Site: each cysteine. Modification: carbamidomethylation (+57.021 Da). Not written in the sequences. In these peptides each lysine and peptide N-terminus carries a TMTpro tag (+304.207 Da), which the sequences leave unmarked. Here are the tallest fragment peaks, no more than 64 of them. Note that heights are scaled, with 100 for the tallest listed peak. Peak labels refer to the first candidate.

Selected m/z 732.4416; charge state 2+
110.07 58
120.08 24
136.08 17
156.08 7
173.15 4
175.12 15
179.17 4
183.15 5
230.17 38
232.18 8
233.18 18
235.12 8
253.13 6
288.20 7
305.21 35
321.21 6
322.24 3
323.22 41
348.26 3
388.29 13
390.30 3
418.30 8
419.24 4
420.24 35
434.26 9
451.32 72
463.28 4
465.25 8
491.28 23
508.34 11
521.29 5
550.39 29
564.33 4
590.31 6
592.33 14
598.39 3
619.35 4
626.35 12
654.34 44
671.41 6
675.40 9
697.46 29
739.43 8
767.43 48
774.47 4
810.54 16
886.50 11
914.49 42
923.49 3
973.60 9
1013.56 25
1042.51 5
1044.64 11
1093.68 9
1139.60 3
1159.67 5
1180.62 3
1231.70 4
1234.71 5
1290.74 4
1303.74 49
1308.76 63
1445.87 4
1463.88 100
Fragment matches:
* 120.08 = immonium F
* 136.08 = immonium Y
* 305.21 = intact tag
* 420.24 = b1
* 451.32 = y1
* 463.28 = a2
* 491.28 = b2
* 550.39 = y2
* 626.35 = a3
* 654.34 = b3
* 697.46 = y3
* 739.43 = a4
* 767.43 = b4
* 810.54 = y4
* 886.50 = a5
* 914.49 = b5
* 973.60 = y5
* 1013.56 = b6
* 1044.64 = y6
* 1463.88 = p
Proposed peptides:
- DAYLFVK	0.99
Formula: C58[13C]14H112N10[15N]4O17
Calculated monoisotopic mass: 1462.8681 Da
Mass error: +0.4 ppm
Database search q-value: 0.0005
Species: Python bivittatus
Order not fixed by the main ion series: none

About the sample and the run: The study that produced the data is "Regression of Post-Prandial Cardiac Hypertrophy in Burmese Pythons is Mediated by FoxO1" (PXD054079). The material is from Python bivittatus. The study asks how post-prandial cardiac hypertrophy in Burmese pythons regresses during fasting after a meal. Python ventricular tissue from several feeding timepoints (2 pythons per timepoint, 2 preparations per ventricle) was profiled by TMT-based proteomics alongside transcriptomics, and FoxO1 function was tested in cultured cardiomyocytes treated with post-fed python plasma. Sample conditions: material: heart ventricle tissue; mixed: pooled feeding timepoints (TMT multiplex). Digested with trypsin. The spectra were recorded on Q Exactive HF-X. Peaks come from MaxQuant's processed lists, in which most multiply charged fragments are given as 1+.